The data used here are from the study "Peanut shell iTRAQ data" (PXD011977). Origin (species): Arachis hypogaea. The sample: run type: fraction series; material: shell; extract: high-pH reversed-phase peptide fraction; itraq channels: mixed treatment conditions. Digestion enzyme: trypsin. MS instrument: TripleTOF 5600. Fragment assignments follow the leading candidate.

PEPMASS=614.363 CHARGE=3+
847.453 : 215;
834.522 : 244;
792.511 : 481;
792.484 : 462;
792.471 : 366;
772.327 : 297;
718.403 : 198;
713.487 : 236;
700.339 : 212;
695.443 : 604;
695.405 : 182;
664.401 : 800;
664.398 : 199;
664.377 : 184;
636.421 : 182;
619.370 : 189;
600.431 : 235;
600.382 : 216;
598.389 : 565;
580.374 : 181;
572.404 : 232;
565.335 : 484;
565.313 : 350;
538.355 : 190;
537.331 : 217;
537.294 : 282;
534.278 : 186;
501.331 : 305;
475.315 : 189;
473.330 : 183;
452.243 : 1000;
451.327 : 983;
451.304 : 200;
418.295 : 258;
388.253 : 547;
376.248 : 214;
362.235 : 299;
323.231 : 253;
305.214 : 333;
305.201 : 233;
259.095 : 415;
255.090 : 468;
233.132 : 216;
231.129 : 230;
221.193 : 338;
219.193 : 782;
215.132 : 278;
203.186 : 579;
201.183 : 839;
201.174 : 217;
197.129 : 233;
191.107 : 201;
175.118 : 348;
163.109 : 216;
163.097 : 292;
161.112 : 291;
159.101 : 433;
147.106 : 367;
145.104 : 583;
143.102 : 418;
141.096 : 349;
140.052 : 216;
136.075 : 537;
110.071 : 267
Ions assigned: 451.33 (y1), 598.39 (y2), 695.44 (y3), 792.48 (y4), 452.24 (b1), 565.34 (b2), 664.40 (b3), 834.52 (b5), 580.37 (y2-H2O), 713.49 (b4-CH4SO), 537.33 (a2), 305.21 (cleaved tag)
Proposed peptide: [iTRAQ8plex]-M[Oxidation]LVIGSQPPFK[iTRAQ8plex] - high, 99%
Mods: an iTRAQ 8-plex tag on the N-terminus, oxidation on M1 and an iTRAQ 8-plex tag on K11; Formula: C71[13C]14H141N19[15N]2O21S; Monoisotopic mass: 1840.0742 Da; Matched intensity: 27%; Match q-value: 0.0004; Neutral mass: 1840.067 Da; Order not shown by the fragments: I4-G5, S6-Q7